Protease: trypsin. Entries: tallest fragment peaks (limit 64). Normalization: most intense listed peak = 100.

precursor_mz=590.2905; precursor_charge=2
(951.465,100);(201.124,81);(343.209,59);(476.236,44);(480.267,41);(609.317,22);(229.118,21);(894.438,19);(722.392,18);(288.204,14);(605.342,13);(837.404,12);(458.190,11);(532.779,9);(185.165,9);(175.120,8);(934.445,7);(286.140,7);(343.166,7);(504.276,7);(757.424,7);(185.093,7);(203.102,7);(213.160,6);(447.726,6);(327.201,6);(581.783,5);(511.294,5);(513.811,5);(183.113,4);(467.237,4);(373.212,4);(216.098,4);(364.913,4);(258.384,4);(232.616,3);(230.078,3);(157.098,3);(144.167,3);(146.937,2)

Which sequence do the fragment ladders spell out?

The precursor at m/z 590.2905, charge 2+, has a neutral mass of 1178.566 Da.

The y series goes from the C-terminus, and its starting value is water plus a proton (19.018):
y1 175.120: +156.102 = R
y3 343.209: +168.089 = perhaps A + P (order unknown)
y4 480.267: +137.058 = H
y5 609.317: +129.050 = E
y6 722.392: +113.075 = L/I
y8 894.438: +172.046 = perhaps D + G (order unknown)
y9 951.465: +57.027 = G
From the last y ion up to MH+: 228.11 = perhaps D + L/I, or E + V, or M + P (order unknown)

b-ion ladder, read starting at the N-terminus, from a single proton (1.007):
b2 229.118: +228.111 = perhaps D + L/I, or E + V, or M + P (order unknown)
b3 286.140: +57.022 = G
b4 343.166: +57.026 = G
b5 458.190: +115.024 = D

Sequence with mass gaps: (228.111 Da)GGDLEH(168.089 Da)R. Mass does not tell L from I, so L stands for either.

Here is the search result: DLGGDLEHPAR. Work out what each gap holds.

DL accounts for the 228.111 gap (calc. 228.111).
PA accounts for the 168.089 gap (calc. 168.090).
Total: 1178.568 Da calculated, 1178.566 Da from the precursor.

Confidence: confident, 99%
Peak labels: [(175.120, "y1+"), (201.124, "a2+"), (229.118, "b2+"), (230.078, "int(GGD)"), (286.140, "b3+"), (343.166, "b4+"), (343.209, "y3+"), (447.726, "y8++"), (458.190, "b5+"), (467.237, "y9-H2O++"), (476.236, "y9++"), (480.267, "y4+"), (532.779, "y10++"), (581.783, "precursor-NH3++"), (609.317, "y5+"), (722.392, "y6+"), (894.438, "y8+"), (951.465, "y9+")]